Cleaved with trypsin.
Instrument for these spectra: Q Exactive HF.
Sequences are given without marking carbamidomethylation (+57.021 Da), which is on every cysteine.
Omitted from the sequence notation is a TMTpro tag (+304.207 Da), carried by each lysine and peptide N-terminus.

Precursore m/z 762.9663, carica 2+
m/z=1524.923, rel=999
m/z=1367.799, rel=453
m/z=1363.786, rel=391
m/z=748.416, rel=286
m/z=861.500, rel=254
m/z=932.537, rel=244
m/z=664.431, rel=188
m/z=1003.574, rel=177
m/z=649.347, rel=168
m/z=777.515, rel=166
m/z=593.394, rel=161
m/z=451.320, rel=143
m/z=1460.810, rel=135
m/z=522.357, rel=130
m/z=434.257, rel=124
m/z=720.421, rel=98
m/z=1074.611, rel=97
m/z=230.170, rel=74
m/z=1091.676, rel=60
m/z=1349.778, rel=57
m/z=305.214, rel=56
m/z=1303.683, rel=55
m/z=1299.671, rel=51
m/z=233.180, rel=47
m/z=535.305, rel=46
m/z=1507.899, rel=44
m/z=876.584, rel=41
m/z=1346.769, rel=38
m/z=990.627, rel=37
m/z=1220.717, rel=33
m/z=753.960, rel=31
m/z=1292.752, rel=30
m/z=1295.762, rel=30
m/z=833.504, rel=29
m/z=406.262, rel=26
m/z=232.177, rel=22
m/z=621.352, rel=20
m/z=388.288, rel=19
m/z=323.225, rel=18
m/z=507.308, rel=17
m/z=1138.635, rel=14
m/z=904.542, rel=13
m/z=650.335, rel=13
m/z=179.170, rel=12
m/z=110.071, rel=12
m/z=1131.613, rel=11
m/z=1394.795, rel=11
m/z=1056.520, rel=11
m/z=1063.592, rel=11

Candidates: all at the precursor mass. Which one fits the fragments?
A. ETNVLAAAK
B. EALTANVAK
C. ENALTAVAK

It is A, ETNVLAAAK. Looking at matched b and y ions, we get 16 for A, 6 for B and 6 for C.

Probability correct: 0.99
Ion assignments:
| m/z | ion |
|---|---|
| 451.320 | y(1)+ |
| 522.357 | y(2)+ |
| 593.394 | y(3)+ |
| 664.431 | y(4)+ |
| 777.515 | y(5)+ |
| 876.584 | y(6)+ |
| 990.627 | y(7)+ |
| 1091.676 | y(8)+ |
| 434.257 | b(1)+ |
| 535.305 | b(2)+ |
| 649.347 | b(3)+ |
| 748.416 | b(4)+ |
| 861.500 | b(5)+ |
| 932.537 | b(6)+ |
| 1003.574 | b(7)+ |
| 1074.611 | b(8)+ |
| 406.262 | a(1)+ |
| 507.308 | a(2)+ |
| 621.352 | a(3)+ |
| 720.421 | a(4)+ |
| 833.504 | a(5)+ |
| 904.542 | a(6)+ |
| 753.960 | parent-H2O++ |
| 1524.923 | parent+ |
| 305.214 | cleaved tag |